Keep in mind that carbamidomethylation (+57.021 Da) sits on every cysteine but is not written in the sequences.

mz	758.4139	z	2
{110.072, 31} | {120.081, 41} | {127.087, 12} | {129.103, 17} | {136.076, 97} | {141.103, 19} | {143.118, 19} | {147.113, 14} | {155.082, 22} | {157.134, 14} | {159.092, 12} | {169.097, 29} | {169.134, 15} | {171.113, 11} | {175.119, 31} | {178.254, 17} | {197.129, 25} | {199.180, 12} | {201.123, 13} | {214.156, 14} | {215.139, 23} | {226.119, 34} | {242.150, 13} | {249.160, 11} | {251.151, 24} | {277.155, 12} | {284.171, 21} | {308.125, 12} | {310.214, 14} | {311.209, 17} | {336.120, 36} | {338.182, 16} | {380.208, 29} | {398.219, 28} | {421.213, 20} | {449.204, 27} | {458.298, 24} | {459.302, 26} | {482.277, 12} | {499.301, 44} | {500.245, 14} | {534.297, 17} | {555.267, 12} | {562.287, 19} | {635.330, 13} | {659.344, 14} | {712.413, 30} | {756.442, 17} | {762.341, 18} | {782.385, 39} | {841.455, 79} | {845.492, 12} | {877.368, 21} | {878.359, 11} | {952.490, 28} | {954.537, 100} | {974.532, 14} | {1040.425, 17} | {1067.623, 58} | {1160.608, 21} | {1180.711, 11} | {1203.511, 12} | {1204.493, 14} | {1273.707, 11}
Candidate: N[+0.9840]GYLLIENVPNIR
Est. probability: 0.98
Formula: C68H110N18O21 | Precursor mass error: +2.6 ppm | Bond coverage: 7 of 12 | Measured neutral mass: 1514.813 Da
Interpreted peaks: {"136.076": "Imm-Y", "175.119": "y1", "308.125": "a3", "336.120": "b3", "449.204": "b4", "482.277": "y4-NH3", "499.301": "y4", "534.297": "a5", "562.287": "b5", "712.413": "y6", "841.455": "y7", "954.537": "y8", "1067.623": "y9", "1180.711": "y10"}

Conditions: Source species: Moorella thermoacetica ATCC 39073. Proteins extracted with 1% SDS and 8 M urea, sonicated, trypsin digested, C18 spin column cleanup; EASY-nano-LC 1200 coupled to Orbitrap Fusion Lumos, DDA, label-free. Conditions of this sample: strain: ATCC 39073. The proteins were cleaved with trypsin. Recorded with HCD fragmentation (instrument: Orbitrap Fusion Lumos).